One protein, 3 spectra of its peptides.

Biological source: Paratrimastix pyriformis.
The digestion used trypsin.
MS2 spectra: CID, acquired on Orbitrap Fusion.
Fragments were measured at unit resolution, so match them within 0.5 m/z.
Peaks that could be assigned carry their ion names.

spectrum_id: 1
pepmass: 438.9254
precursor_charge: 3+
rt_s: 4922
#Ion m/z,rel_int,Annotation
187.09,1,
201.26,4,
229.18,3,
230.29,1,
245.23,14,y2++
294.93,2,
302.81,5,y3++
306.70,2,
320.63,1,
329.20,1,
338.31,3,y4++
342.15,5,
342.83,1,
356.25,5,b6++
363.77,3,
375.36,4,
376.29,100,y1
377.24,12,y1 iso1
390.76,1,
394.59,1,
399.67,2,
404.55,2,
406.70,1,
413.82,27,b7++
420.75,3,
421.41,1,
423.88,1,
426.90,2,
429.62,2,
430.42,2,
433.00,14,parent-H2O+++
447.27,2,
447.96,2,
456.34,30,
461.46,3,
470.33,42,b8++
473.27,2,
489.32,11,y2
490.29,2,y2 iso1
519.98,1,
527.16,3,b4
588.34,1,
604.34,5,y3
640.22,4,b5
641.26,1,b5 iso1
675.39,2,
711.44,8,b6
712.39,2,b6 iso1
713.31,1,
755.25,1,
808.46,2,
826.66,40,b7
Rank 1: FEHILADIK(tmt)
Match confidence: 99%

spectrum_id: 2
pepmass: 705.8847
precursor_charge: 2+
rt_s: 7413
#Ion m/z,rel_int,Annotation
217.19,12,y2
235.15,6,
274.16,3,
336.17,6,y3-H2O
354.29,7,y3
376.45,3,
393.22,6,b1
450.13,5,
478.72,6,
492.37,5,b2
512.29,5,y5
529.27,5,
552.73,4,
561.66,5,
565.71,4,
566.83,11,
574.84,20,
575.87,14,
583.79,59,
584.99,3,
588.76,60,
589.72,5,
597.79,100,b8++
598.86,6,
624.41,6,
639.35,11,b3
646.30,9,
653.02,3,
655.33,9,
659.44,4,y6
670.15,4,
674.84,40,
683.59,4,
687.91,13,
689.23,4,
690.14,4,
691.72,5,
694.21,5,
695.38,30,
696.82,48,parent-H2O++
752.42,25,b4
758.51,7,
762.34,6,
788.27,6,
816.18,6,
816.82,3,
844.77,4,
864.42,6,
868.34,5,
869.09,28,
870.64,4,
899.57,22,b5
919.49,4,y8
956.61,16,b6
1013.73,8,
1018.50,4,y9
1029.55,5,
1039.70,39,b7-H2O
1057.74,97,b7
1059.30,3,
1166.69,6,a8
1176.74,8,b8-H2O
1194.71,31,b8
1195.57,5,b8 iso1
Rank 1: (tmt)-YVFLFGTHPT
Match confidence: 99%

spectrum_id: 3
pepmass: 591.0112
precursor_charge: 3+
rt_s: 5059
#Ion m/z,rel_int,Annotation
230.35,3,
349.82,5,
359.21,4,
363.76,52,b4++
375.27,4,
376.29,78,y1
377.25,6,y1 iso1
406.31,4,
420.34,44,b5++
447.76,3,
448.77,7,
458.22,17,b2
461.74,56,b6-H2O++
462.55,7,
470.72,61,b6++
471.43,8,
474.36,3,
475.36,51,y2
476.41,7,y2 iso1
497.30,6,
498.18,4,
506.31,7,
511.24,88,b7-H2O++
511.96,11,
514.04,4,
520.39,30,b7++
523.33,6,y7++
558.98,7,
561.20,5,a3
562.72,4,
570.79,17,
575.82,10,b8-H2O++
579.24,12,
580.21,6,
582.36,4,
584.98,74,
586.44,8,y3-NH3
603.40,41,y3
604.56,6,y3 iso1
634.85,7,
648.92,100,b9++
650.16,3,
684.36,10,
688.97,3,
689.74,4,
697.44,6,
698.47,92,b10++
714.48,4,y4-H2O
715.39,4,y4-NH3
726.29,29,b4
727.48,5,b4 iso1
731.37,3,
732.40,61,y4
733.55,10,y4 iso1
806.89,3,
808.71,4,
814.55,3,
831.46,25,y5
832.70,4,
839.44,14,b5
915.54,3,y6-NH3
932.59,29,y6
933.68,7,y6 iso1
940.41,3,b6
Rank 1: (tmt)-EVMHITVEQVK(tmt)
Match confidence: 99%

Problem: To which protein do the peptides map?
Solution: Pyruvate, phosphate dikinase (PPDK, A0SNX6).

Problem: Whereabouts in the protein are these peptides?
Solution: YVFLFGTHPT (5-14), FEHILADIK (147-155), EVMHITVEQVK (634-644).

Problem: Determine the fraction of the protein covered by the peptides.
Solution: Residue count: 30 covered of 878 total (3%).